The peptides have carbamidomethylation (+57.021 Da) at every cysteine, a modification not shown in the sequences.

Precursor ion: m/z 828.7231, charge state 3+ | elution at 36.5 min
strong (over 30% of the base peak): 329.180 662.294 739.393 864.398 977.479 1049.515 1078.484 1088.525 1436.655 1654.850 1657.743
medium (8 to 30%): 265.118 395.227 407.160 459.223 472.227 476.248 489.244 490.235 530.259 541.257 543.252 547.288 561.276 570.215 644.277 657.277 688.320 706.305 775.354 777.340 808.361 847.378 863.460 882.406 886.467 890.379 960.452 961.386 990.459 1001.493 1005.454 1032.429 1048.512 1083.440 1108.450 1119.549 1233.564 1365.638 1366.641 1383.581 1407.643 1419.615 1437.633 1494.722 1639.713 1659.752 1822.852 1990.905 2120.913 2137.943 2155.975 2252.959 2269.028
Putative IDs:
- TNIFADDNVSSSNAALGT(-h2o)YASNNR (80%)
Peak labels: 329.180 (b(3)); 459.223 (b(4)-NH3); 472.227 (y(4)-H2O); 476.248 (b(4)); 489.244 (y(9) 2+); 490.235 (y(4)); 530.259 (b(5)-NH3); 547.288 (b(5)); 561.276 (y(5)); 777.340 (b(7)); 847.378 (y(8)-NH3); 864.398 (y(8)); 960.452 (y(9)-NH3); 977.479 (y(9)); 990.459 (b(9)); 1048.512 (y(10)); 1078.484 (y(21) 2+); 1119.549 (y(11)); 1407.643 (y(14)); 1419.615 (b(14)-NH3); 1436.655 (b(14)); 1494.722 (y(15)); 1659.752 (b(17)-H2O); 1822.852 (y(18)); 1990.905 (y(20)-H2O); 2137.943 (y(21)-H2O); 2155.975 (y(21)); 2269.028 (y(22))

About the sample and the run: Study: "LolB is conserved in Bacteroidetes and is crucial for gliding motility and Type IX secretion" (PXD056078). The material is from Flavobacterium johnsoniae. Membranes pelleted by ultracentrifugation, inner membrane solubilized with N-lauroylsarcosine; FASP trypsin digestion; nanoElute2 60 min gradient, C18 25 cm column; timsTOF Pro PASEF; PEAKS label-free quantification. Protease for the digest: trypsin. The data come from timsTOF Pro.